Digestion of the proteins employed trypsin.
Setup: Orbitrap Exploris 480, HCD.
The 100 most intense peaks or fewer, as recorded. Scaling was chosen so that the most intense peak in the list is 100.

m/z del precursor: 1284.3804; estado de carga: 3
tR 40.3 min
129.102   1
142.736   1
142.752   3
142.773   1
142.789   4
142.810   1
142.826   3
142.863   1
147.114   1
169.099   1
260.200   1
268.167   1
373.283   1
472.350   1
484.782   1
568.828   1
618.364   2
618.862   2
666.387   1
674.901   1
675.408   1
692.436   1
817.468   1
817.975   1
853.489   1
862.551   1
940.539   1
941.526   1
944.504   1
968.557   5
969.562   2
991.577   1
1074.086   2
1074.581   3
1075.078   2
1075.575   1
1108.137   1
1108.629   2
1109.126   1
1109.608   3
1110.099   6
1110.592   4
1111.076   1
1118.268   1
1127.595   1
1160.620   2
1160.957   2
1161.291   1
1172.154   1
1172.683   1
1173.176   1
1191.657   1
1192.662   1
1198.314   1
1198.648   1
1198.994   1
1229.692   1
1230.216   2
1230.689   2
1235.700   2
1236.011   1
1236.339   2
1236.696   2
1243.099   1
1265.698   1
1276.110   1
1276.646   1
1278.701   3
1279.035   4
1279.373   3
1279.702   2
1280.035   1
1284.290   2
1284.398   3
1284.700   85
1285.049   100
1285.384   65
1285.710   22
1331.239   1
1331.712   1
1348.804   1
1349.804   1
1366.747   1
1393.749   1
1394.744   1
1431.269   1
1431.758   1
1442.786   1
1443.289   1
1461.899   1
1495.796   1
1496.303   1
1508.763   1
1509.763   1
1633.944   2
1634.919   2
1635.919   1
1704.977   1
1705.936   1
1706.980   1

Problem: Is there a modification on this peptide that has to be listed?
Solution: The answer is no.

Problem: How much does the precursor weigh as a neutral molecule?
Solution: Computed: 3850.119 Da. Method: (m/z − 1.00728) × 3.

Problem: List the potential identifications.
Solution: AREILSAGGIPAVIIGDAPGIKDKDAMAEEGLGYVLIK (prob. 99%)

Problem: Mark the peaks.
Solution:
147.114	y1+
260.200	y2+
373.283	y3+
472.350	y4+
692.436	y6+
862.551	y8+
991.577	y9+
1191.657	y11+
1393.749	y13+
1508.763	y14+
1074.086	y20++
1109.608	y21++
1634.919	y33++
968.557	b10+
484.782	b10++
568.828	b12++
1235.700	b13+
618.364	b13++
1348.804	b14+
674.901	b14++
1461.899	b15+
1633.944	b17+
817.468	b17++
1704.977	b18+
1108.137	b23++
1172.154	b24++
1229.692	b25++
129.102	y1-H2O+
666.387	b14-NH3++
1278.701	p-NH3+++
268.167	int(GIP)
618.862	b13++ isotope
675.408	b14++ isotope
817.975	b17++ isotope
969.562	b10+ isotope
1074.581	y20++ isotope
1075.078	y20++ 2nd isotope
1075.575	y20++ 3rd isotope
1108.629	b23++ isotope
1109.126	b23++ 2nd isotope
1192.662	y11+ isotope
1236.696	b13+ isotope
1279.035	p-NH3+++ isotope
1279.373	p-NH3+++ 2nd isotope
1279.702	p-NH3+++ 3rd isotope
1349.804	b14+ isotope
1394.744	y13+ isotope
1509.763	y14+ isotope

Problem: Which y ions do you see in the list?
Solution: y1, y2, y3, y4, y6, y8, y9, y11, y13, y14, y20, y21 and y33.

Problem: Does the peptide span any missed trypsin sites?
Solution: Count: 3. Location: after R2, K22 and K24.

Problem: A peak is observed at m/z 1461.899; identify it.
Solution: m/z 1461.899 represents b15+, namely the first 15 residues (AREILSAGGIPAVII), charge 1+.

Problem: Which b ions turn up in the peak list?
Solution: b10, b12, b13, b14, b15, b17, b18, b23, b24 and b25.